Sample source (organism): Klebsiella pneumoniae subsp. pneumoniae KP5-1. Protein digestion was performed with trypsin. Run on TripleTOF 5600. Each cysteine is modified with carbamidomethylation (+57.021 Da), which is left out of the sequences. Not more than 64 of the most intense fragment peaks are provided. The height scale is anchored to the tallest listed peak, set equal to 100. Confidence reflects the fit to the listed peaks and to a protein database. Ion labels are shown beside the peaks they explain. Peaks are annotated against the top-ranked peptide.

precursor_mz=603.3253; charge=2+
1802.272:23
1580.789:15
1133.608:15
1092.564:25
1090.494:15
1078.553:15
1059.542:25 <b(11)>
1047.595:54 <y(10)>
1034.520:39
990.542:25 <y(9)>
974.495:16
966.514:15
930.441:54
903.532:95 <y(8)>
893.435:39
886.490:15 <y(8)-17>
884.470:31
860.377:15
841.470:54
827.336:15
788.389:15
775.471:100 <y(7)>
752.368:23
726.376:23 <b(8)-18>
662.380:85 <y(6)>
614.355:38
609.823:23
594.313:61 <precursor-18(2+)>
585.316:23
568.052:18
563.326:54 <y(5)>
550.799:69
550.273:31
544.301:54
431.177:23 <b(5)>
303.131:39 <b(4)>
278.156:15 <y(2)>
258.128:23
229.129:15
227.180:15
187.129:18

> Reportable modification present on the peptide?
No modification to report.

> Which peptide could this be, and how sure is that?
ASGSQLVTLAMK (confidence 99%)

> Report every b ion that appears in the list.
b4, b5 and b11.